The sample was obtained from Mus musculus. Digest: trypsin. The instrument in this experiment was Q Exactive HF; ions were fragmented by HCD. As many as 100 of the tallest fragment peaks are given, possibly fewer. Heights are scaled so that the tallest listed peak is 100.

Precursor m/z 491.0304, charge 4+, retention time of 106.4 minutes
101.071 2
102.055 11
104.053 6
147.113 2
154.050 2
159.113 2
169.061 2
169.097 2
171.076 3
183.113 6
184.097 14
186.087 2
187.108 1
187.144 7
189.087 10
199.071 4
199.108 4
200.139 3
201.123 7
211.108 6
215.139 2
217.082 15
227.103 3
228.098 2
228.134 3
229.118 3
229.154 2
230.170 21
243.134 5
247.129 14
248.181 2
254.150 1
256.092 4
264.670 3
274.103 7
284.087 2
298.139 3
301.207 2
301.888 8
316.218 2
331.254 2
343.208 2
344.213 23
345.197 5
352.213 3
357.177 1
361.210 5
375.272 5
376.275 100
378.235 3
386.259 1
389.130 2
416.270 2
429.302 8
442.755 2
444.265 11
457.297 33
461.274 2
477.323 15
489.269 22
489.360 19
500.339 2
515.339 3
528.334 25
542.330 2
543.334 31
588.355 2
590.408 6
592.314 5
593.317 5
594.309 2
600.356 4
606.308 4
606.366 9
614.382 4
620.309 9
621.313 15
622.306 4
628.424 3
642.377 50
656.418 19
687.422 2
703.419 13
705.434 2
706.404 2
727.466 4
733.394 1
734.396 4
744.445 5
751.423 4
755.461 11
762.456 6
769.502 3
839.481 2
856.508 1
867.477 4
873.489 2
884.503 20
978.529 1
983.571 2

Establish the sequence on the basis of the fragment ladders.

Precursor m/z = 491.0304, charge = 4+, neutral mass = 1960.092 Da.

For the y series, read from the C-terminus and start from water plus a proton (19.018):
y1 376.275: +357.257 = K(+229.16)
y2 489.360: +113.085 = L/I
y3 590.408: +101.048 = T
y4 705.434: +115.026 = D
y5 762.456: +57.022 = G
y7 978.529: +216.073 = a gap (could be D + T, or E + S, in either order)
MH+ minus the last y ion: 982.57 = an unresolved gap

Reading the b ions from the N-terminus, with a proton (1.007) as the start:
b1 344.213: +343.206 = N with the terminal +229.16
b2 457.297: +113.084 = L/I
b3 528.334: +71.037 = A
b4 642.377: +114.043 = N
b5 755.461: +113.084 = L/I
b6 884.503: +129.042 = E
b7 983.571: +99.068 = V

These singly charged ions give only part of the sequence: (tmt)-NLANLEV[216.073]GDTLK(tmt). Any L could be I.

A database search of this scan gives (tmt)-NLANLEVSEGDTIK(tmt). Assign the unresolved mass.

SE accounts for the 216.073 gap (calc. 216.075).
Calculated mass 1960.088 Da; observed 1960.092 Da.

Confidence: secure
Peak labels:
| m/z | ion |
|---|---|
| 102.055 | imm E |
| 159.113 | int VS-CO |
| 169.097 | int VS-H2O |
| 186.087 | int AN |
| 187.108 | int VS |
| 187.144 | int TI-CO |
| 189.087 | int SE-CO |
| 199.071 | int SE-H2O |
| 200.139 | int NL-CO |
| 201.123 | int EV-CO |
| 211.108 | int EV-H2O |
| 215.139 | int TI |
| 217.082 | int SE |
| 228.134 | int NL |
| 229.118 | int EV |
| 230.170 | cleaved tag |
| 243.134 | int LE |
| 256.092 | int SEG-H2O |
| 274.103 | int SEG |
| 316.218 | a1 |
| 344.213 | b1 |
| 357.177 | int NLE |
| 376.275 | y1 |
| 389.130 | int SEGD |
| 429.302 | a2 |
| 457.297 | b2 |
| 489.360 | y2 |
| 500.339 | a3 |
| 528.334 | b3 |
| 590.408 | y3 |
| 614.382 | a4 |
| 642.377 | b4 |
| 687.422 | y4-H2O |
| 705.434 | y4 |
| 727.466 | a5 |
| 744.445 | y5-H2O |
| 755.461 | b5 |
| 762.456 | y5 |
| 856.508 | a6 |
| 867.477 | b6-NH3 |
| 873.489 | y6-H2O |
| 884.503 | b6 |
| 978.529 | y7 |
| 983.571 | b7 |